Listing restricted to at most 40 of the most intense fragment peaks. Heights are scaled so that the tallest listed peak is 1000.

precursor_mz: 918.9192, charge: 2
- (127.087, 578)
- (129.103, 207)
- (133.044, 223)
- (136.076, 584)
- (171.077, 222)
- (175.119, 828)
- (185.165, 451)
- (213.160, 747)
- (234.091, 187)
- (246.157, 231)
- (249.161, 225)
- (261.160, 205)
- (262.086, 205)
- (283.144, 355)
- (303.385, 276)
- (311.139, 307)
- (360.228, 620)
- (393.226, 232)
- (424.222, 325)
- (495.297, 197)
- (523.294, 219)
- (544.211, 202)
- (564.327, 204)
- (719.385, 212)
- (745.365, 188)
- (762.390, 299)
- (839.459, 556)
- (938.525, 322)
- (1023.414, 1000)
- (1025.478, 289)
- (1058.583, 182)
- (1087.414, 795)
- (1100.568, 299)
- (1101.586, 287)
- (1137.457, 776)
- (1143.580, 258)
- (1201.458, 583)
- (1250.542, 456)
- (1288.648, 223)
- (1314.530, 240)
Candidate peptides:
- VLFYINPNC[+57.0215]AM[+15.9949]YC[+57.0215]R (90%)
Formula: C81H121N21O22S3
Calculated monoisotopic mass: 1835.8157 Da
Intensity explained: 56%
Protein match: L-lysine 2,3-aminomutase (ablA, Q6LYX4)
Location: 128-141
Organism: Methanococcus maripaludis
Order not shown by the fragments: V1-L2, P7-C13
Assigned peaks:
- 133.044: immonium C(cam)
- 136.076: immonium Y
- 175.119: y1
- 185.165: a2
- 213.160: b2
- 360.228: b3
- 424.222: int LFY
- 495.297: a4
- 523.294: b4
- 544.211: y8++
- 1023.414: y8-CH4SO
- 1087.414: y8
- 1137.457: y9-CH4SO
- 1201.458: y9
- 1250.542: y10-CH4SO
- 1314.530: y10

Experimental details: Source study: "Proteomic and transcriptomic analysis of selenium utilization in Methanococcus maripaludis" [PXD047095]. The sample derives from Methanococcus maripaludis. For digestion, trypsin was used. Instrument = Q Exactive; fragmentation = HCD.